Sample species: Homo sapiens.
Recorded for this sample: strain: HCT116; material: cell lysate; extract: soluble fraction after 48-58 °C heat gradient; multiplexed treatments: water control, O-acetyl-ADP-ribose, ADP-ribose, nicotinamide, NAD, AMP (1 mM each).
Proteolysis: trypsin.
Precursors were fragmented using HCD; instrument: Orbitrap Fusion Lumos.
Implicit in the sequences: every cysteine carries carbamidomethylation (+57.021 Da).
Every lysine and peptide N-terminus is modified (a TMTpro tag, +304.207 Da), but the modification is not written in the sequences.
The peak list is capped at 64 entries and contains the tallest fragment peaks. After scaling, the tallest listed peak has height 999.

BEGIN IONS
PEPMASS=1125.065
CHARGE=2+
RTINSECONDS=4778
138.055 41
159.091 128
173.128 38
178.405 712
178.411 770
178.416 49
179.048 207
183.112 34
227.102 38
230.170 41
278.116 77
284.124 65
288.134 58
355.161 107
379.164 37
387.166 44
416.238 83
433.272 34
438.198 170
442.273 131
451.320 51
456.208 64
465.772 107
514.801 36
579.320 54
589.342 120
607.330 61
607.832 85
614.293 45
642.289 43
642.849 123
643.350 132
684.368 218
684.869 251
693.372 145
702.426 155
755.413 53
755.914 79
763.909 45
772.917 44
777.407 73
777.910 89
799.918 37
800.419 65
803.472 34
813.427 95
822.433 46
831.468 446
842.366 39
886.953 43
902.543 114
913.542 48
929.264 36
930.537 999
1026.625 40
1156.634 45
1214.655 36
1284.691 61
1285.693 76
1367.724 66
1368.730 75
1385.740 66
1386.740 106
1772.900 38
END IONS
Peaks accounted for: y1 179.048, y2 278.116, y3 379.164, b1 442.273, b2 589.342, b3 702.426, b4 831.468, b5 930.537, b7 1156.634, b8++ 607.330, b9 1284.691, b9++ 642.849, b10 1385.740, b10++ 693.372, b10-H2O 1367.724, b10-H2O++ 684.368, b11-H2O++ 777.407, a4 803.472, a5 902.543, int. PE 227.102, int. PEG 284.124, int. TW 288.134, int. PEGA 355.161, int. WAE 387.166, int. PEGAT 456.208, int. PEGATW 642.289, imm W 159.091, b8++ M+1 607.832, b9++ M+1 643.350, b10-H2O++ M+1 684.869, b11-H2O++ M+1 777.910, b9 M+1 1285.693, b10-H2O M+1 1368.730, b10 M+1 1386.740
Peptide call: HFIEVPEGATWAEVTVC
Estimated confidence: 99%
Modifications: only the fixed ones | Elemental formula: C96[13C]7H154N22[15N]2O30S | Monoisotopic mass: 2248.1159 Da | Bonds covered: 12 of 16 | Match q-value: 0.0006 | Neutral mass: 2248.115 Da | Cleavage: one end was not made by the enzyme